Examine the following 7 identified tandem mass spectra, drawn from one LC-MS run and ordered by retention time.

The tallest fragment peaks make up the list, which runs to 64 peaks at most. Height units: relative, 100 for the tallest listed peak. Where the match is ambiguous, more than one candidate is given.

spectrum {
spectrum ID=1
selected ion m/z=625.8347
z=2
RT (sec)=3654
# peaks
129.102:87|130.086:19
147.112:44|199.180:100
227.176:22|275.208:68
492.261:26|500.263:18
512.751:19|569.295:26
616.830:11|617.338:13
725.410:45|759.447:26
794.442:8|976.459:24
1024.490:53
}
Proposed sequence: LLDDKFEDKK - 0.99
Cleavages seen: 5 of 9
Protein match: DNA-directed RNA polymerase subunit beta (rpoB, Q88QP2)
Observed mass: 1249.655 Da
Fragment assignments: 147.112 is y1 +K, 275.208 is y2 +K, 794.442 is y6, 1024.490 is y8 +DD, 512.751 is y8^2, 569.295 is y9^2 +L, 227.176 is b2 +LL, 976.459 is b8, 129.102 is y1-H2O, 130.086 is y1-NH3, 199.180 is a2, 616.830 is precursor-H2O^2

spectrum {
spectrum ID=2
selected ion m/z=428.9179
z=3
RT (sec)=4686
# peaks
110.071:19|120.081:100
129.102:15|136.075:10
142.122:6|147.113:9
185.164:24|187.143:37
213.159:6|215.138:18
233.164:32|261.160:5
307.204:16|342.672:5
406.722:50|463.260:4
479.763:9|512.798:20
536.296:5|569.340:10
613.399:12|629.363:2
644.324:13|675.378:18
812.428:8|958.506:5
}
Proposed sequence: FLVLHGTVDRK - 0.99
Cleavages seen: 6 of 10
Protein match: Lipid/polyisoprenoid-binding YceI-like domain-containing protein (PP_0891, Q88PF9)
Observed mass: 1283.732 Da
Fragment assignments: 147.113 is y1 +K, 675.378 is y6, 406.722 is y7^2 +H, 463.260 is y8^2 +L, 512.798 is y9^2 +V, 569.340 is y10^2 +L, 261.160 is b2 +FL, 129.102 is y1-H2O, 233.164 is a2, 185.164 is int(LV-CO), 213.159 is int(LV), 110.071 is H immonium, 120.081 is F immonium

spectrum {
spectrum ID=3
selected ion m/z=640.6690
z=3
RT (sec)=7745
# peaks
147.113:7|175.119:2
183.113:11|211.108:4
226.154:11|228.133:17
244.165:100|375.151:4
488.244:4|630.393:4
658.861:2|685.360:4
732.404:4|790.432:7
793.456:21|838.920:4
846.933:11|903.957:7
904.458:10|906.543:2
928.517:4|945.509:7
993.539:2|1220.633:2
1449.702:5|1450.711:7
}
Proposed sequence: LNNDFQFIEVGRKDPK - 0.90
Cleavages seen: 7 of 15
Protein match: Glutamate synthase (NADPH) beta subunit (gltD, Q88CV5)
Observed mass: 1918.985 Da
Fragment assignments: 147.113 is y1 +K, 244.165 is y2 +P, 928.517 is y8, 658.861 is y11^2 +QFI, 732.404 is y12^2 +F, 846.933 is y14^2 +ND, 903.957 is y15^2 +N, 228.133 is b2 +LN, 838.920 is b14^2, 226.154 is y2-H2O, 211.108 is b2-NH3, 904.458 is y15^2 13C
Likely co-fragmented peptide: SSAEIYVVSAVR (2+), giving 175.119 is y1, 375.151 is b4, 630.393 is y6, 793.456 is y7, 906.543 is y8

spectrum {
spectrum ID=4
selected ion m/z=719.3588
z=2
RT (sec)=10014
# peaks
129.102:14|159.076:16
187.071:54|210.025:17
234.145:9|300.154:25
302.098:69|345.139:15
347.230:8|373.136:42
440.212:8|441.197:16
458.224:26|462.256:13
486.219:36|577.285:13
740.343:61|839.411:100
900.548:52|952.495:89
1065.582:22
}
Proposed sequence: GEDALIVYDDLSK - 0.99
Cleavages seen: 10 of 12
Protein match: ATP synthase subunit alpha (atpA, Q88BX2)
Observed mass: 1436.703 Da
Fragment assignments: 234.145 is y2 +SK, 347.230 is y3 +L, 462.256 is y4 +D, 577.285 is y5 +D, 740.343 is y6 +Y, 839.411 is y7 +V, 952.495 is y8 +I, 1065.582 is y9 +L, 187.071 is b2 +GE, 302.098 is b3 +D, 373.136 is b4 +A, 486.219 is b5 +L, 129.102 is y1-H2O, 159.076 is a2, 345.139 is a4, 458.224 is a5, 300.154 is int(DAL)

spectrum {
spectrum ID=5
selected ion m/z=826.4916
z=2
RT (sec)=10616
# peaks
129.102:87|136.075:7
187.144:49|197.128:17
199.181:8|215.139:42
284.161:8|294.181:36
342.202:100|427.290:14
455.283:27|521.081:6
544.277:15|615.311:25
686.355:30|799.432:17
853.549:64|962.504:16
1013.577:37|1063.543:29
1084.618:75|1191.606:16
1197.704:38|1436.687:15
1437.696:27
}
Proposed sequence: LLDILAC(cam)PITKGPLK - 0.90
Cleavages seen: 5 of 14
Protein match: UPF0434 protein PP_1901 (PP_1901, Q88LM8)
Observed mass: 1650.969 Da
Fragment assignments: 853.549 is y8, 1013.577 is y9 +C(cam), 1084.618 is y10 +A, 1197.704 is y11 +L, 342.202 is b3 +LLD, 455.283 is b4 +I, 799.432 is b7 +LAC(cam), 129.102 is y1-H2O, 199.181 is a2, 427.290 is a4
Likely co-fragmented peptide: LTSSAQTYLAASYKF (2+), giving 215.139 is b2, 294.181 is y2, 544.277 is y4, 615.311 is y5, 1063.543 is y9, 1191.606 is y10

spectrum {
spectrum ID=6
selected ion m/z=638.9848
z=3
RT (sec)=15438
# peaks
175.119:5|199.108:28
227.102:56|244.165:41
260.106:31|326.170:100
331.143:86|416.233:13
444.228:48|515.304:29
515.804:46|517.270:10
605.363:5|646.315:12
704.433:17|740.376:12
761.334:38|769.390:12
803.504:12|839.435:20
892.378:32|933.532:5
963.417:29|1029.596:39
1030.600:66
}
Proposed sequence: NPTWAGLVLAMDELNDR - 0.99
Cleavages seen: 8 of 16
Protein match: oligopeptidase A (prlC, Q88RN3)
Observed mass: 1913.933 Da
Fragment assignments: 175.119 is y1 +R, 517.270 is y4 +LND, 646.315 is y5 +E, 761.334 is y6 +D, 892.378 is y7 +M, 963.417 is y8 +A, 740.376 is b7, 839.435 is b8 +V
Likely co-fragmented peptide: MQAIPLDIPEVVLFTPK (3+), giving 244.165 is y2, 260.106 is b2, 331.143 is b3, 444.228 is b4, 605.363 is y5, 704.433 is y6, 769.390 is b7, 803.504 is y7, 1029.596 is y9

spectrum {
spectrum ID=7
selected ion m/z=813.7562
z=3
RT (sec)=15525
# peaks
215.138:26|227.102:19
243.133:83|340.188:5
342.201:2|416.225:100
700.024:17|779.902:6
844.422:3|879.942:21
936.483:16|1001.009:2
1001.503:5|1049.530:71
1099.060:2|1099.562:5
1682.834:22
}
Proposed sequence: IEVPEIAEGLIEVMAASRDPGSR - 0.90
Cleavages seen: 8 of 22
Protein match: Transcription termination/antitermination protein NusA (nusA, Q88DV6)
Observed mass: 2438.247 Da
Fragment assignments: 416.225 is y4, 779.902 is y15^2, 844.422 is y16^2 +E, 879.942 is y17^2 +A, 936.483 is y18^2 +I, 1001.009 is y19^2 +E, 1049.530 is y20^2 +P, 700.024 is y20^3, 1099.060 is y21^2 +V, 243.133 is b2 +IE, 342.201 is b3 +V, 215.138 is a2, 227.102 is int(PE), 340.188 is int(PEI), 1001.503 is y19^2 13C, 1099.562 is y21^2 13C

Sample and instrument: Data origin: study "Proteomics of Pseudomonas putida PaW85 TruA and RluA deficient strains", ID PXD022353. This sample is of Pseudomonas putida KT2440 origin. The sample: strain: PaW85 (KT2440 isogenic); material: whole cells; genotype: truA deletion; medium: M9 glucose + casamino acids; time: mid-log phase. Digest: trypsin. Instrument of acquisition: LTQ Orbitrap XL.